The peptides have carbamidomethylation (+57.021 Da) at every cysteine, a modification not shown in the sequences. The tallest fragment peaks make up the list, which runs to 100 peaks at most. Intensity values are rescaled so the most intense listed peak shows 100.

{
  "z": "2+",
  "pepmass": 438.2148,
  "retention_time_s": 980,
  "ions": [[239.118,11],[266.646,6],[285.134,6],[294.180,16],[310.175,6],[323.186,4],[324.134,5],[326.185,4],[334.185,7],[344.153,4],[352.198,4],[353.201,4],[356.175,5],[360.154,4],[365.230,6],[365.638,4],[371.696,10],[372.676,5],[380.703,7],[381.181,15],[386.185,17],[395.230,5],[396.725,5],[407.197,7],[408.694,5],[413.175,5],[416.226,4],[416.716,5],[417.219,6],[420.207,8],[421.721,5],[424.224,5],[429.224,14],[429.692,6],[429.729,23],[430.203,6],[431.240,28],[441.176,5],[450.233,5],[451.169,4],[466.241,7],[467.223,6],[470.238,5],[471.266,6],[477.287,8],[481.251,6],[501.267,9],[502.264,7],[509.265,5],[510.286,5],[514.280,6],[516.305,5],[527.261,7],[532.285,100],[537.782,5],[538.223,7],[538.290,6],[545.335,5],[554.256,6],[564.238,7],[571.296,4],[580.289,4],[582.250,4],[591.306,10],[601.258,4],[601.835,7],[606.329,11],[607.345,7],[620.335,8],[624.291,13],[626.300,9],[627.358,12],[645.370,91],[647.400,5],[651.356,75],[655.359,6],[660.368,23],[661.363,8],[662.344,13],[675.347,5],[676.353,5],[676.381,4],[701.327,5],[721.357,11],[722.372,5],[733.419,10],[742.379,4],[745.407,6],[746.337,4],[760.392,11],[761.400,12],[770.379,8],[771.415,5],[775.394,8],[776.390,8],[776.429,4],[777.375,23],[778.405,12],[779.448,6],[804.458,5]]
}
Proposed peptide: DDLTHFK
Posterior probability: 0.98
Elemental formula: C39H58N10O13
Error: -3.9 ppm
Matched intensity: 33%
Measured neutral mass: 874.415 Da
Assigned peaks: 294.180 -> y2 | 431.240 -> y3 | 532.285 -> y4 | 266.646 -> y4(2+) | 645.370 -> y5 | 323.186 -> y5(2+) | 760.392 -> y6 | 380.703 -> y6(2+) | 582.250 -> b5 | 514.280 -> y4-H2O | 627.358 -> y5-H2O | 742.379 -> y6-H2O | 371.696 -> y6-H2O(2+) | 564.238 -> b5-H2O | 554.256 -> a5 | 334.185 -> internal LTH-H2O | 352.198 -> internal LTH | 467.223 -> internal DLTH

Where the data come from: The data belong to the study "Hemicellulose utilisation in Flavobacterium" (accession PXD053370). The sample was obtained from Flavobacterium sp. F52. Experimental condition: strain: DSM2064 (UW101); material: whole cells; medium: minimal A medium with xyloglucan. The protein sample was treated with trypsin for digestion. Instrument: Orbitrap Fusion.